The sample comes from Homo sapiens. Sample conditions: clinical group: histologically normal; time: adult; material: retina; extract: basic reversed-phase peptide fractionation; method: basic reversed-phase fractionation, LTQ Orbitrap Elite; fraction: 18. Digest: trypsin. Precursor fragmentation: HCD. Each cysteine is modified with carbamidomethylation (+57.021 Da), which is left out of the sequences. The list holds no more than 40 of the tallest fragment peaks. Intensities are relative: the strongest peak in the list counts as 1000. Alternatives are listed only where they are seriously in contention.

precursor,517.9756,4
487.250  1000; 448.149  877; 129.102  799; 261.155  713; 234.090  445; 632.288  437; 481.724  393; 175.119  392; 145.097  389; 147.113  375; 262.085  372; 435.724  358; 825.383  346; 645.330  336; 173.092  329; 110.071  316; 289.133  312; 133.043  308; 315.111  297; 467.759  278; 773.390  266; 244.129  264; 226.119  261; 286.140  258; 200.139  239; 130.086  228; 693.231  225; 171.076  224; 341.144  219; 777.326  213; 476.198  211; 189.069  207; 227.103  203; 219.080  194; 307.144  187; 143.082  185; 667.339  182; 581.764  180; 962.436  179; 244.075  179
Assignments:
110.071 → Imm-H
129.102 → y1-H2O+
130.086 → y1-NH3+
133.043 → a1+
145.097 → int(TA-CO)
147.113 → y1+
173.092 → int(TA)
227.103 → int(PE)
234.090 → a2+
244.075 → b2-H2O+
244.129 → y4++
261.155 → y2+
262.085 → b2+
315.111 → b3-H2O+
341.144 → int(PEN)
448.149 → b4+
476.198 → int(HSNH)
481.724 → y8++
487.250 → y4+
581.764 → y10++
632.288 → y11++
693.231 → b6+
825.383 → y7+
962.436 → y8+
Leading candidate: CTADMNITAEHSNHPENK (0.99)
Modified residues: only the fixed ones | Theoretical neutral mass: 2067.8738 Da | Precursor error: -0.3 ppm | Matched intensity: 69% | Protein's organism: Homo sapiens | Stretches of unproven order: C1-T2, A3-D4, M5-N6, A9-E10, S12-H14, P15-E16